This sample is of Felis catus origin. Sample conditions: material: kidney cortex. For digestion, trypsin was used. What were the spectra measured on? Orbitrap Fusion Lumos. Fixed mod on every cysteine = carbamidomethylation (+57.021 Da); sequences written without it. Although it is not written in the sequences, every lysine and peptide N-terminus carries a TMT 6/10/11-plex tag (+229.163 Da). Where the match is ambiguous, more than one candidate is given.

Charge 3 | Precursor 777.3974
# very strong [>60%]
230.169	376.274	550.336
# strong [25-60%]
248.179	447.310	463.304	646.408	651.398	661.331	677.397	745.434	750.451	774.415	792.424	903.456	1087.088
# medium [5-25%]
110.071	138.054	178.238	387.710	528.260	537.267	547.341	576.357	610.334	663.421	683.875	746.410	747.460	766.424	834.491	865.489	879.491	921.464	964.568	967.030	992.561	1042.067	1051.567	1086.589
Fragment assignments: 376.274 (y1); 463.304 (y2); 550.336 (y3); 663.421 (y4); 750.451 (y5); 879.491 (y6); 661.331 (b4); 774.415 (b5); 903.456 (b6); 746.410 (a5); 230.169 (tag ion)
Possible peptides:
  SSQEIETSSCLESLSSK | 0.99
Modifications: only the fixed ones | Chemical formula: C90[13C]8H166N22[15N]2O38S | Monoisotopic mass: 2329.1725 Da | Matched intensity: 43% | Bond coverage: 9 of 16 | Residues the ladder does not order: S1-E4, T7-L11